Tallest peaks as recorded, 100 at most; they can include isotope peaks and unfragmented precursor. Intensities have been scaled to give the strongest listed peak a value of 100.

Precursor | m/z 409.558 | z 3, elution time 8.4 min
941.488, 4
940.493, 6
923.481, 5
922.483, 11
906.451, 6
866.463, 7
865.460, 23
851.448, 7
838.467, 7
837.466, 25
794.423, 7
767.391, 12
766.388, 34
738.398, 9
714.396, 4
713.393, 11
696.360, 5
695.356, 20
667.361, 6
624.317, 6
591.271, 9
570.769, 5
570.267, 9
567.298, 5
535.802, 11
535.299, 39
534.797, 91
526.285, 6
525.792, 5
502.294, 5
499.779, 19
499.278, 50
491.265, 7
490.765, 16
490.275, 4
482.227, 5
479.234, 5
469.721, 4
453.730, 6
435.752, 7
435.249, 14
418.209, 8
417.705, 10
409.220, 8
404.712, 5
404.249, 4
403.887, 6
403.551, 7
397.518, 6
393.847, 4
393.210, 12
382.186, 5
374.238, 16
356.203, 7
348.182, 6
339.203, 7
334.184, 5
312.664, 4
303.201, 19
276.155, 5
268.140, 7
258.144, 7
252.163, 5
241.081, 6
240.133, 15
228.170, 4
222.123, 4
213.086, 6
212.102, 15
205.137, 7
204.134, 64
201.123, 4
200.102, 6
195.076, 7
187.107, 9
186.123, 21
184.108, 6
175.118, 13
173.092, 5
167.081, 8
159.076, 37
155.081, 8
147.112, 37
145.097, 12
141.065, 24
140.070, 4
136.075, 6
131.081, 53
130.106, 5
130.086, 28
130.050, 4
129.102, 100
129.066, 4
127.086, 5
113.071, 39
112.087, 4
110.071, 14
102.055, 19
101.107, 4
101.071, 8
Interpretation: GTAQRPNGAAVGK (confident, 99%)
Modifications: none
Calculated monoisotopic mass: 1225.6527 Da
Cleavages seen: 9 of 12
Protein: small monomeric GTPase (LOC116296690, A0A6P8HYX7)
Location: 5-17
Assignments: immonium Q = 101.071, immonium K = 101.107, immonium R-NH3 = 112.087, int. GA = 129.066, y1-H2O = 129.102, y1-NH3 = 130.086, y1-H2O iso1 = 130.106, a2 = 131.081, b2-H2O = 141.065, int. TA-CO = 145.097, y1 = 147.112, int. TA-H2O = 155.081, b2 = 159.076, int. TA = 173.092, y2-H2O = 186.123, y2-NH3 = 187.107, int. AQ = 200.102, y2 = 204.134, y2 iso1 = 205.137, b3-H2O = 212.102, y3 = 303.201, int. AQR = 356.203, y4 = 374.238, prec-H2O^3+ = 403.551, prec-H2O^3+ iso1 = 403.887, y9^2+ = 435.249, y9^2+ iso1 = 435.752, b10-H2O^2+ = 453.730, y10-NH3^2+ = 490.765, y10-NH3^2+ iso1 = 491.265, y10^2+ = 499.278, y10^2+ iso1 = 499.779, y6 = 502.294, y11-NH3^2+ = 526.285, y11^2+ = 534.797, y11^2+ iso1 = 535.299, y11^2+ iso2 = 535.802, y8 = 713.393, y8 iso1 = 714.396, b10-H2O = 906.451

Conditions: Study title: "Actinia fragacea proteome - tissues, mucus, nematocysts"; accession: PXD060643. The sample was taken from Actinia fragacea. Protease used: trypsin. Mass spectrometer: Q Exactive HF.